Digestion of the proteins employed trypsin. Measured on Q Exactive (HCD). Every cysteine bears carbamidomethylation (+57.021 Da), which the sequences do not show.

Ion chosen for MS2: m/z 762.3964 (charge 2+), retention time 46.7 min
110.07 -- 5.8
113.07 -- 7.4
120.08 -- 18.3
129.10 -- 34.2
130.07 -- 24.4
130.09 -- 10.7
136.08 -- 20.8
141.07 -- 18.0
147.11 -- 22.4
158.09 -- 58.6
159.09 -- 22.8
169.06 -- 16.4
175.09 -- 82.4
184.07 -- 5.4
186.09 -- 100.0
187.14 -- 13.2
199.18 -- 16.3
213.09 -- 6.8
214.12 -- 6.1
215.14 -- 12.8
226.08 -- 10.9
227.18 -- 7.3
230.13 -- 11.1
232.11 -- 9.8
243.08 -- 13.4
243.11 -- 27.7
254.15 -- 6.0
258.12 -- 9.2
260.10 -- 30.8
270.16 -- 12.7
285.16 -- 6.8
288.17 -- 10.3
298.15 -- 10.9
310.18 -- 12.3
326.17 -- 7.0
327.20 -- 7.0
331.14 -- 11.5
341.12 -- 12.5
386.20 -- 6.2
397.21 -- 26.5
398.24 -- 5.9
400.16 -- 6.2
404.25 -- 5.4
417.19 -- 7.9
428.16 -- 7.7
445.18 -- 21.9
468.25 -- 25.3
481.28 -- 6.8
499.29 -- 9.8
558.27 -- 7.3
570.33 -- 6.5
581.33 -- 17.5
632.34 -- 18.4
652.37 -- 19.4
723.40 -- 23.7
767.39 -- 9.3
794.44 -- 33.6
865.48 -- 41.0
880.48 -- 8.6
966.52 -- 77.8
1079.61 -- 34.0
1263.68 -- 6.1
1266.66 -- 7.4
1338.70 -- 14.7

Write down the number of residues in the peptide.
Residues: 15.

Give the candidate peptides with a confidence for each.
#1 NAGW[+15.9949]LTAAAALASYK (confidence 0.90)

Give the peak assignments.
y1 (147.11), y2 (310.18), y3 (397.21), y4 (468.25), y5 (581.33), y6 (652.37), y7 (723.40), y8 (794.44), y9 (865.48), y10 (966.52), y11 (1079.61), y13 (1338.70), b2 (186.09), b3 (243.11), b4 (445.18), b5 (558.27), y1-H2O (129.10), y1-NH3 (130.09), y12-H2O (1263.68), y12-H2O^2+ (632.34), b2-NH3 (169.06), b3-NH3 (226.08), b4-NH3 (428.16), a2 (158.09), a4 (417.19), internal LT-CO (187.14), internal AAA (214.12), internal LT (215.14), internal GW[+15.9949]-CO (232.11), internal GW[+15.9949] (260.10), internal AAAA (285.16), internal AAAL (327.20), internal AGW[+15.9949] (331.14), immonium Y (136.08), immonium W (159.09)

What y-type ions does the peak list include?
y1, y2, y3, y4, y5, y6, y7, y8, y9, y10, y11 and y13.